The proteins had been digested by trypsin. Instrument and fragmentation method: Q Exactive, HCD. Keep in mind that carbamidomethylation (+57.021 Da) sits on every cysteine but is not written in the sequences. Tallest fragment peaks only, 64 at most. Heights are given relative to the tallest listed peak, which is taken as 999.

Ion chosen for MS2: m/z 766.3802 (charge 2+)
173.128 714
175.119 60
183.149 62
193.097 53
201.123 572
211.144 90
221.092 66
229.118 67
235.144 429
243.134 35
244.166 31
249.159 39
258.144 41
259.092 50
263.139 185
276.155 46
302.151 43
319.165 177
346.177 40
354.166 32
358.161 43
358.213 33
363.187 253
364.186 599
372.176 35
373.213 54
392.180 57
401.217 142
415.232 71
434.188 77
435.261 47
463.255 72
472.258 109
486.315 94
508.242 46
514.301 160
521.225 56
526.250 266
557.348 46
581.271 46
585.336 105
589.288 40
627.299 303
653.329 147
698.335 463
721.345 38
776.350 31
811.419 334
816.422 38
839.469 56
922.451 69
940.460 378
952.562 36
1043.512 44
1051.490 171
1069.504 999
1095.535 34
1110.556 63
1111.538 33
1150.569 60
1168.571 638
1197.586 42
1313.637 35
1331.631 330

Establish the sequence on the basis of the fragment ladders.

Given a precursor m/z of 766.3802 and a charge of 2+, the neutral mass equals 1530.746 Da.

For the y series, read from the C-terminus and start from water plus a proton (19.018):
y2 276.155: +257.137 = perhaps E + K, or R + T (order unknown)
y3 363.187: +87.032 = S
y4 526.250: +163.063 = Y
y5 627.299: +101.049 = T
y6 698.335: +71.036 = A
y7 811.419: +113.084 = L/I
y8 940.460: +129.041 = E
y9 1069.504: +129.044 = E
y10 1168.571: +99.067 = V
y11 1331.631: +163.060 = Y
Final y -> MH+: 200.12 = perhaps L/I + S, or T + V (order unknown)

Here is the b series, read from the N-terminus and starting from a proton (1.007):
b2 201.123: +200.116 = perhaps L/I + S, or T + V (order unknown)
b3 364.186: +163.063 = Y
b4 463.255: +99.069 = V
b6 721.345: +258.090 = a mass that would fit E + E

These steps get as far as <200.116>YVEELATYS<257.137>, leaving the gaps open. L is written for L/I.

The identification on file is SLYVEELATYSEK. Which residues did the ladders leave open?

- SL: calculated 200.116, observed 200.116
- EK: calculated 257.138, observed 257.137
Its calculated mass is 1530.745 Da, and the precursor gives 1530.746.

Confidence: almost certain
Peak labels:
m/z 276.155: y2
m/z 363.187: y3
m/z 526.250: y4
m/z 627.299: y5
m/z 698.335: y6
m/z 811.419: y7
m/z 940.460: y8
m/z 1069.504: y9
m/z 1168.571: y10
m/z 1331.631: y11
m/z 201.123: b2
m/z 364.186: b3
m/z 463.255: b4
m/z 721.345: b6
m/z 258.144: y2-H2O
m/z 508.242: y4-H2O
m/z 922.451: y8-H2O
m/z 1051.490: y9-H2O
m/z 1150.569: y10-H2O
m/z 346.177: b3-H2O
m/z 173.128: a2
m/z 435.261: a4
m/z 229.118: internal VE
m/z 235.144: internal YV-CO
m/z 243.134: internal EL
m/z 259.092: internal EE
m/z 263.139: internal YV
m/z 354.166: internal EEL-H2O
m/z 358.161: internal VEE
m/z 372.176: internal EEL
m/z 392.180: internal YVE
m/z 521.225: internal YVEE